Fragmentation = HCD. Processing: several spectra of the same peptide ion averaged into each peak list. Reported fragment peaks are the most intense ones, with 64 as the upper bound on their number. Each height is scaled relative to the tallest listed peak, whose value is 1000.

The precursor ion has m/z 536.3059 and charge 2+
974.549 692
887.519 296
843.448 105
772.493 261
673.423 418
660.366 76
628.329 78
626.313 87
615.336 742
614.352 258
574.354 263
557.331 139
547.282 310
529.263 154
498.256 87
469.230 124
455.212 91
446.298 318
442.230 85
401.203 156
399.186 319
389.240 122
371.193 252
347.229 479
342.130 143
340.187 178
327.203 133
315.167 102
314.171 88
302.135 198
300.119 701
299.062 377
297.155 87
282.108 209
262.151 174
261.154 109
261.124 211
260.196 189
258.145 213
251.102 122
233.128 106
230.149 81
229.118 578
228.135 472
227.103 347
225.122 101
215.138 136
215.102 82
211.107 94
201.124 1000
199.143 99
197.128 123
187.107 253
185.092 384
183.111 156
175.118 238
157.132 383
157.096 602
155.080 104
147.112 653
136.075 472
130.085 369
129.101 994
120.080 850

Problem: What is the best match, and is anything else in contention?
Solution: PSDVVQVSLK [secure, 99%]

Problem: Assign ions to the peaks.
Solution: 147.112 is y1+, 260.196 is y2+, 347.229 is y3+, 446.298 is y4+, 574.354 is y5+, 673.423 is y6+, 772.493 is y7+, 887.519 is y8+, 974.549 is y9+, 185.092 is b2+, 300.119 is b3+, 399.186 is b4+, 498.256 is b5+, 626.313 is b6+, 129.101 is y1-H2O+, 130.085 is y1-NH3+, 557.331 is y5-NH3+, 282.108 is b3-H2O+, 157.096 is a2+, 371.193 is a4+, 297.155 is QVS-H2O internal, 302.135 is SDV internal, 314.171 is DVV internal, 315.167 is QVS internal, 327.203 is VVQ internal, 401.203 is SDVV internal, 442.230 is DVVQ internal